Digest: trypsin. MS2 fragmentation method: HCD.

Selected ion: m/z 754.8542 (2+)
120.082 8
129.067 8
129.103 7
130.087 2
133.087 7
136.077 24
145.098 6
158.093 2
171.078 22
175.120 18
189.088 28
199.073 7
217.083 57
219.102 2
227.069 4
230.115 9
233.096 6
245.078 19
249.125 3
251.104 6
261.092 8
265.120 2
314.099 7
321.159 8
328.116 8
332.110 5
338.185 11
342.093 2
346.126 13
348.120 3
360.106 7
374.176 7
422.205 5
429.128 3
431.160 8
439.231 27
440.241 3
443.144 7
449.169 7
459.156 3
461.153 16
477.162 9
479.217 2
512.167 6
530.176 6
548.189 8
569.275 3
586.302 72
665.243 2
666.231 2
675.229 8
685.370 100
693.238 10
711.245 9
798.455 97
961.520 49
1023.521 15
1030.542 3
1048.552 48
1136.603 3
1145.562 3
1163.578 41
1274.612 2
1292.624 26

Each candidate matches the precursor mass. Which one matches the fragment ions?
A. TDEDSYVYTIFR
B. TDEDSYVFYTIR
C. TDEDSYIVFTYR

It is C, TDEDSYIVFTYR.

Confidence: high
Assigned peaks: 175.120 y1; 338.185 y2; 439.231 y3; 586.302 y4; 685.370 y5; 798.455 y6; 961.520 y7; 1048.552 y8; 1163.578 y9; 1292.624 y10; 217.083 b2; 346.126 b3; 461.153 b4; 548.189 b5; 711.245 b6; 158.093 y1-NH3; 321.159 y2-NH3; 422.205 y3-NH3; 569.275 y4-NH3; 1030.542 y8-H2O; 1145.562 y9-H2O; 1274.612 y10-H2O; 199.073 b2-H2O; 328.116 b3-H2O; 443.144 b4-H2O; 530.176 b5-H2O; 693.238 b6-H2O; 189.088 a2; 227.069 internal DE-H2O; 233.096 internal SY-H2O; 245.078 internal DE; 249.125 internal FT; 251.104 internal SY; 265.120 internal TY; 314.099 internal EDS-H2O; 332.110 internal EDS; 342.093 internal DED-H2O; 360.106 internal DED; 479.217 internal DSYI; 120.082 immonium F; 136.077 immonium Y